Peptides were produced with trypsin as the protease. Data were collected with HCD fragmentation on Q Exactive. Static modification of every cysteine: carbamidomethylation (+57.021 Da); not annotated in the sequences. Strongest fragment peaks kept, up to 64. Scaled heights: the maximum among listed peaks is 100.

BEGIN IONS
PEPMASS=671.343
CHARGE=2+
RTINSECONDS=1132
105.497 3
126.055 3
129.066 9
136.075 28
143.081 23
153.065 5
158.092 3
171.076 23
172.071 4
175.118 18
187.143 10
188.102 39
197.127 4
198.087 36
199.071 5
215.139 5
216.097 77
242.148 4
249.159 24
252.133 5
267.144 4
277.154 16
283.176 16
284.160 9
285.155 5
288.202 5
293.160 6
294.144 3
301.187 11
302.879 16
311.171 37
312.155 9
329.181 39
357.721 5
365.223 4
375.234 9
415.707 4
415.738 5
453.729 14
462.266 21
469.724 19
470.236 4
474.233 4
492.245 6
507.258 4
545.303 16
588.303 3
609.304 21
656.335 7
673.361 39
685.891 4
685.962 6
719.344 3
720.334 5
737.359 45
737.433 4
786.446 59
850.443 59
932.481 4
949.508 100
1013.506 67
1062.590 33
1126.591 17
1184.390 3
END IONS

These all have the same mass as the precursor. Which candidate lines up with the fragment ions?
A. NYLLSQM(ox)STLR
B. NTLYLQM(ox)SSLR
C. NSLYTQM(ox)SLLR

Answer B: NTLYLQM(ox)SSLR.

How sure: very strong, 99%
What each peak is: 136.075: immonium Y, 158.092: y1-NH3, 175.118: y1, 187.143: int(TL-CO), 188.102: a2, 197.127: int(TL-H2O), 198.087: b2-H2O, 199.071: b2-NH3, 215.139: int(TL), 216.097: b2, 242.148: int(LQ), 249.159: int(LY-CO), 277.154: int(LY), 288.202: y2, 301.187: a3, 311.171: b3-H2O, 312.155: b3-NH3, 329.181: b3, 375.234: y3, 462.266: y4, 474.233: b4-H2O, 492.245: b4, 507.258: y8 2+, 545.303: y5-CH4SO, 588.303: b5-NH3, 609.304: y5, 673.361: y6-CH4SO, 719.344: y6-H2O, 720.334: y6-NH3, 737.359: y6, 786.446: y7-CH4SO, 850.443: y7, 949.508: y8-CH4SO, 1013.506: y8, 1062.590: y9-CH4SO, 1126.591: y9